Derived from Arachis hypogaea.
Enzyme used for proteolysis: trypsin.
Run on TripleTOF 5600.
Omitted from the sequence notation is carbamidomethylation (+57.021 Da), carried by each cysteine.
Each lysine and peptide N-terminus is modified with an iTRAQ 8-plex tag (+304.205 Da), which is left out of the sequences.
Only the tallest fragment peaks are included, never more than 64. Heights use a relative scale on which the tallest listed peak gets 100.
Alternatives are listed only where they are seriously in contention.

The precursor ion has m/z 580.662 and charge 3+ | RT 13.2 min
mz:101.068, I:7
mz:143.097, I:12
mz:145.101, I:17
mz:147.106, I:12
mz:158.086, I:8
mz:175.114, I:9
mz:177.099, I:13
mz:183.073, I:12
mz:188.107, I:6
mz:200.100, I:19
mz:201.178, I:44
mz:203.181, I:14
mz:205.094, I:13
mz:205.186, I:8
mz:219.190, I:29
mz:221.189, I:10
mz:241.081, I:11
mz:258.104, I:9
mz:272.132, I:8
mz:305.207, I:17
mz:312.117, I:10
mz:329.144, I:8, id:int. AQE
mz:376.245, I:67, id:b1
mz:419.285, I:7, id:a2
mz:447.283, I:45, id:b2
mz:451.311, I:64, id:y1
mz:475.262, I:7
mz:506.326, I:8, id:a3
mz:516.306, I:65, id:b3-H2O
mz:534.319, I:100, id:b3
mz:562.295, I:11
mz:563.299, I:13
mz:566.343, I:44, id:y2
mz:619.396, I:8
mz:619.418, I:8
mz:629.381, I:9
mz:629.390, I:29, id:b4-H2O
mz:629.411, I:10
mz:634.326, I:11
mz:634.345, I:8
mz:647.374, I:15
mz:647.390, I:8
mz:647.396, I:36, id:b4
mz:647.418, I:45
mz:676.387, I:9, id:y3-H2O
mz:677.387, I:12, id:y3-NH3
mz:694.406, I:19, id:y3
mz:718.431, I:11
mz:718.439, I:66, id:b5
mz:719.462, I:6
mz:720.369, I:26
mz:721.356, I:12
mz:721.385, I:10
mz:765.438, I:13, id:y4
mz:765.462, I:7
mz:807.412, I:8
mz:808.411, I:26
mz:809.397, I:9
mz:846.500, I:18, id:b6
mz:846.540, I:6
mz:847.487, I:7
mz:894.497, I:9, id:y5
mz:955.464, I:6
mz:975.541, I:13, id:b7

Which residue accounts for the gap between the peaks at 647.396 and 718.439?
The separation is 71.043, consistent with alanine (A) at residue mass 71.037.

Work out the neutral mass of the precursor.
Neutral mass = 3 × (m/z − 1.00728) = 1738.964 Da.

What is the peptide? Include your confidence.
AASLAQEAQDK (confidence 0.99)